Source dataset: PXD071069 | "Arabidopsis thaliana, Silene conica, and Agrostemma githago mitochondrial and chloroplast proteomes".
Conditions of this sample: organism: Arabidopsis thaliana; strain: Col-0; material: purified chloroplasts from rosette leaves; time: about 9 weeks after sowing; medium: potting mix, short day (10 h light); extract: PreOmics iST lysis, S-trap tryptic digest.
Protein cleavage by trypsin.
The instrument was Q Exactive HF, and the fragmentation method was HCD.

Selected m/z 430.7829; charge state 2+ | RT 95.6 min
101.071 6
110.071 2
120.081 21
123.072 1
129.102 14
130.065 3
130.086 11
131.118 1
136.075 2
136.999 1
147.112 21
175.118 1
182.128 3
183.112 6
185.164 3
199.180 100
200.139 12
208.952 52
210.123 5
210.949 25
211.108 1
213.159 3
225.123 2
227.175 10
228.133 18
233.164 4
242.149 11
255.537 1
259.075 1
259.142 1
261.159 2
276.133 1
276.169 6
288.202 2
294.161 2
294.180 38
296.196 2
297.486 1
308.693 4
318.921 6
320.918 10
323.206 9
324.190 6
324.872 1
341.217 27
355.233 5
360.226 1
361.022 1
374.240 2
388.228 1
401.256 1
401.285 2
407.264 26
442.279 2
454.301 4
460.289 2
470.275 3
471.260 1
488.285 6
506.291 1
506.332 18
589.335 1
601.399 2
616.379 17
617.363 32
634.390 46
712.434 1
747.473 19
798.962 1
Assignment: LIQVLFK (99%)
Monoisotopic mass: 859.5531 Da; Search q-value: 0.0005; Neutral mass: 859.551 Da
Fragment annotation:
199.18	a2
634.39	y5
294.18	y2
617.36	y5-NH3
341.22	int. IQV
407.26	y3
120.08	immonium F
147.11	y1
747.47	y6
228.13	int. QV
506.33	y4
129.10	y1-H2O
200.14	int. QV-CO
130.09	y1-NH3
242.15	int. IQ
227.18	b2
488.29	int. QVLF
276.17	y2-H2O
101.07	immonium Q
355.23	b3
233.16	int. LF-CO
454.30	b4
213.16	int. VL
185.16	int. VL-CO
261.16	int. LF
374.24	y6 2+
360.23	int. VLF